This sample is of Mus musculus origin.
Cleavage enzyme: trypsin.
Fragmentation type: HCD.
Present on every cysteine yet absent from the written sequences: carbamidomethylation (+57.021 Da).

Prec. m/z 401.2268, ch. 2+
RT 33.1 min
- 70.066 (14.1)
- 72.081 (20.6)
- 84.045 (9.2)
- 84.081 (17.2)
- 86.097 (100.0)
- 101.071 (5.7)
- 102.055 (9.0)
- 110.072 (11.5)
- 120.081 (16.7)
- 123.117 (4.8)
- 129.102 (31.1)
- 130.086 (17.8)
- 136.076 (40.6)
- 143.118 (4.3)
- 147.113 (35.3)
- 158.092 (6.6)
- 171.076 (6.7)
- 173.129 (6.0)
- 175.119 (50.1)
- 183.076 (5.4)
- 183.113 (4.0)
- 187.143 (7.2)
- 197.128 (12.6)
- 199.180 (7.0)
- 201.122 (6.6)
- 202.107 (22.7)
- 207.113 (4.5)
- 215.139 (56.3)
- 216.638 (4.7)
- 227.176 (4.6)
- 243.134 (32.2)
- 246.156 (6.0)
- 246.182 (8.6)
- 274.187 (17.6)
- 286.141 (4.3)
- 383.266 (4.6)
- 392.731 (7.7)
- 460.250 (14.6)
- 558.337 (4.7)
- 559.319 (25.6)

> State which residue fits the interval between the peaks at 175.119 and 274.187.
Gap of 99.068 observed, consistent with residue mass 99.068 for valine (V).

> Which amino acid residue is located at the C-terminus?
That is arginine (R).

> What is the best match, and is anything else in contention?
* LEVGEVR [0.90]

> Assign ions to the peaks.
86.10 [imm(L/I)] | 215.14 [a2+] | 175.12 [y1+] | 243.13 [b2+] | 559.32 [y5+] | 72.08 [imm(V)] | 274.19 [y2+] | 460.25 [y4+] | 84.05 [imm(E-H2O)] | 102.06 [imm(E)] | 158.09 [y1-NH3+] | 286.14 [int. EVG]

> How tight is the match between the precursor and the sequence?
Error in ppm: -0.2 (calculated m/z 401.2269).

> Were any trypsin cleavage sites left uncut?
Count: 0.

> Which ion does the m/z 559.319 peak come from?
The ion y5+ accounts for m/z 559.319: the last 5 residues (VGEVR), charge 1+.

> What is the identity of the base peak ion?
The signal at m/z 86.097 corresponds to imm(L/I), namely the immonium ion of leucine or isoleucine.